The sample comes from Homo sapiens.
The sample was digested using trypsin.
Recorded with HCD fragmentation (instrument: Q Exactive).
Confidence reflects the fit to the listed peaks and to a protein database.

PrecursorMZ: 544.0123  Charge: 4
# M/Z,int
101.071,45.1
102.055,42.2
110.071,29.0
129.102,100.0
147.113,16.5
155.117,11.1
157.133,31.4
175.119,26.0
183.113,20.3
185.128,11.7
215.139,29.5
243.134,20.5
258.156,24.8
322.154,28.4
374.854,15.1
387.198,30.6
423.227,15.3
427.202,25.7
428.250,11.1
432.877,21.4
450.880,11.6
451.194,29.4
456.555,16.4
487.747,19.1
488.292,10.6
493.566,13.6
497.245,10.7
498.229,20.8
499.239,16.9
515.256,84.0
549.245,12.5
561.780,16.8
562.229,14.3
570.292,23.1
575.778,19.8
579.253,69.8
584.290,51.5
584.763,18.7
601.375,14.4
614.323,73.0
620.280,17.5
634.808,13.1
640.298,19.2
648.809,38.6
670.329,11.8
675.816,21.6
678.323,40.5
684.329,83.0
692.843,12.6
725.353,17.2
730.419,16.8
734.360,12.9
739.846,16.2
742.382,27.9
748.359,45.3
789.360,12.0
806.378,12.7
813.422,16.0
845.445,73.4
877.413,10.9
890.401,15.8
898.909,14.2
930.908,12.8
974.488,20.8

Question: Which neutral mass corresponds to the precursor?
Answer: The expression (m/z − 1.00728) × 4 evaluates to 2172.020 Da.

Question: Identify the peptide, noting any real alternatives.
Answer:
1) KALDEETRSHEAQVQEM[+15.9949]R - very strong, 99%

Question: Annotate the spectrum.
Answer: imm(Q) = 101.07, imm(E) = 102.06, imm(H) = 110.07, y1 = 175.12, b2-NH3 = 183.11, y2-CH4SO = 258.16, y2 = 322.15, y3-CH4SO = 387.20, b4 = 428.25, b11 3+ = 432.88, y3 = 451.19, b12 3+ = 456.56, b13 3+ = 499.24, y4-CH4SO = 515.26, y4-NH3 = 562.23, b10-NH3 2+ = 575.78, y4 = 579.25, b10 2+ = 584.29, y5-CH4SO = 614.32, b11-NH3 2+ = 640.30, b11 2+ = 648.81, b12-NH3 2+ = 675.82, y5 = 678.32, b12 2+ = 684.33, b13-NH3 2+ = 739.85, y6-CH4SO = 742.38, b13 2+ = 748.36, y6-NH3 = 789.36, y6 = 806.38, y7-CH4SO = 813.42, y7 = 877.41, y15-CH4SO 2+ = 898.91, y15 2+ = 930.91